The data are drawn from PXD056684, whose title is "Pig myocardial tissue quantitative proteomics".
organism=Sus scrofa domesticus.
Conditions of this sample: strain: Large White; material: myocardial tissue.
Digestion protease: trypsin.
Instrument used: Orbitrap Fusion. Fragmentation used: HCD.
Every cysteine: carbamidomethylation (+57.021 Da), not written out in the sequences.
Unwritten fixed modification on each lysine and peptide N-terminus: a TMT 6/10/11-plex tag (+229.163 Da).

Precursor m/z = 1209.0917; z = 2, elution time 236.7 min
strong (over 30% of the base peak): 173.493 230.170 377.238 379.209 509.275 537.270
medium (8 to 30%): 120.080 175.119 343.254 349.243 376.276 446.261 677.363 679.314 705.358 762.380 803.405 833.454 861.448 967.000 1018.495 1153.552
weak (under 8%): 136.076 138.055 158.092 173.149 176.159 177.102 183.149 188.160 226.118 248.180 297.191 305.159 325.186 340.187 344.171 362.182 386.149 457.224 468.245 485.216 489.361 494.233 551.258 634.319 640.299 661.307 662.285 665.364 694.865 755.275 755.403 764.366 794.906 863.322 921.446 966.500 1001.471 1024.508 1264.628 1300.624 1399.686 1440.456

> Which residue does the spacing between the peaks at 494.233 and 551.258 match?
The difference is 57.025, which corresponds to glycine (G), residue mass 57.021.

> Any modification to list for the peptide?
Nope.

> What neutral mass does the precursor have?
Using (m/z − 1.00728) × 2, the mass is 2416.169 Da.

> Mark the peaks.
230.170 = intact tag, 379.209 = y_3, 537.270 = b_2, 377.238 = b_1, 509.275 = a_2, 762.380 = b_5, 349.243 = a_1, 1018.495 = y_9, 861.448 = b_6, 175.119 = y_1, 833.454 = a_6, 679.314 = y_6, 705.358 = b_4, 1153.552 = b_8, 677.363 = a_4, 120.080 = imm F, 1300.624 = b_9, 551.258 = y_5, 340.187 = PLE internal, 1001.471 = y_9-NH3, 226.118 = PAG internal, 1024.508 = b_7, 494.233 = y_4, 325.186 = PAGV internal, 1264.628 = y_11, 136.076 = imm Y, 1399.686 = b_10, 468.245 = PLEQ internal, 386.149 = CPAG internal, 662.285 = y_6-NH3, 921.446 = y_8, 634.319 = b_3, 362.182 = y_3-NH3, 305.159 = y_2-NH3, 158.092 = y_1-NH3, 661.307 = y_6-H2O

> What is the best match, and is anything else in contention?
FCPAGVYEFVPLEQGDGFR (confidence 99%)

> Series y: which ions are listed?
y1, y3, y4, y5, y6, y8, y9 and y11.

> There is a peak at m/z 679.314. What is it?
Ion y_6 is the peak at m/z 679.314: the last 6 residues (QGDGFR), charge 1+.